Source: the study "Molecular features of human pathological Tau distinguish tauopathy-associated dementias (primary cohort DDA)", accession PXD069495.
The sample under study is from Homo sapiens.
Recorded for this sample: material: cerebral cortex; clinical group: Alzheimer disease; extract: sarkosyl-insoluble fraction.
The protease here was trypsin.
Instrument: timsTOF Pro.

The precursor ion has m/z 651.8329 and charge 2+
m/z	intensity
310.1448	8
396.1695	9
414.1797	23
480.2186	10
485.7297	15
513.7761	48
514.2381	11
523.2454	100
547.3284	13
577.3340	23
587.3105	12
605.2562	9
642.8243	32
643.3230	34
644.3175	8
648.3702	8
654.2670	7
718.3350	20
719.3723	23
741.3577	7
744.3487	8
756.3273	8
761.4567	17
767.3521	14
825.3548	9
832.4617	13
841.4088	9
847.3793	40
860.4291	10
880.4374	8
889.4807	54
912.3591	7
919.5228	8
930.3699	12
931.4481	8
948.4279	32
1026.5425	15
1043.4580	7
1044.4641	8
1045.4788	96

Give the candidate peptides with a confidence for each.
EFHGLGDC[Propionamide]IIK
Est. probability: 99%

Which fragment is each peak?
{"547.3284": "y(4)", "719.3723": "y(6)", "832.4617": "y(7)", "889.4807": "y(8)", "1026.5425": "y(9)", "513.7761": "y(9)^2", "587.3105": "y(10)^2", "414.1797": "b(3)", "756.3273": "b(7)", "930.3699": "b(8)", "1043.4580": "b(9)", "396.1695": "b(3)-H2O", "912.3591": "b(8)-H2O", "642.8243": "precursor-H2O^2", "643.3230": "precursor-NH3^2", "1044.4641": "b(9) isotope"}

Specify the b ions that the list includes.
b3, b7, b8 and b9.

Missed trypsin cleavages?
No missed cleavages.

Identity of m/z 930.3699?
m/z 930.3699 is b(8): the first 8 residues (EFHGLGDC), charge 1+.